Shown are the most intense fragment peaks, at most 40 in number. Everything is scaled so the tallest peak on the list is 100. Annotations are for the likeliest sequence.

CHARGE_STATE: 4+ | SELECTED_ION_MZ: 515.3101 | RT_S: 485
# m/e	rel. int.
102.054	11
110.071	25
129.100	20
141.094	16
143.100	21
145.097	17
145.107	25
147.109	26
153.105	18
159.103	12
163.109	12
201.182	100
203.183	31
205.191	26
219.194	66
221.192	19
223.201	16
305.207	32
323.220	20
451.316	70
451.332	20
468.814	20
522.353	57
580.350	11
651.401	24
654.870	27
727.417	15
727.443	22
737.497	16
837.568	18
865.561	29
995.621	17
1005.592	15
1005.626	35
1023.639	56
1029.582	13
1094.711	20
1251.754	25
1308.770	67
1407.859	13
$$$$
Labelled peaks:
| m/z | ion |
|---|---|
| 102.054 | E immonium |
| 451.316 | y1 |
| 468.814 | b4++ |
| 522.353 | y2 |
| 651.401 | y3 |
| 837.568 | a3 |
| 865.561 | b3 |
| 1005.626 | b5-H2O |
| 1023.639 | b5 |
| 1251.754 | b7 |
| 1308.770 | b8 |
| 1407.859 | b9 |
Candidate: (+304.21)-K(+304.21)GAASVEGVEAK(+304.21) [high]
Formula: C69[13C]21H156N23[15N]3O27 | Theoretical neutral mass: 2057.2249 Da | Error: -6.6 ppm | Bond coverage: 8 of 11 | Source protein: NAD(P)H dehydrogenase (quinone) (Ahy_A02g005799, A0A445DRP4) | Observed mass: 2057.211 Da

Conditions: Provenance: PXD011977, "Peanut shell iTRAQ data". Sample origin: Arachis hypogaea. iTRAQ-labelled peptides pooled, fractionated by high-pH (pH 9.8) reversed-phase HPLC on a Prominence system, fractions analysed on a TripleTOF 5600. Sample conditions: run type: fraction series; material: shell; extract: high-pH reversed-phase peptide fraction; itraq channels: mixed treatment conditions. Peptides were produced with trypsin as the protease. MS/MS acquired on TripleTOF 5600.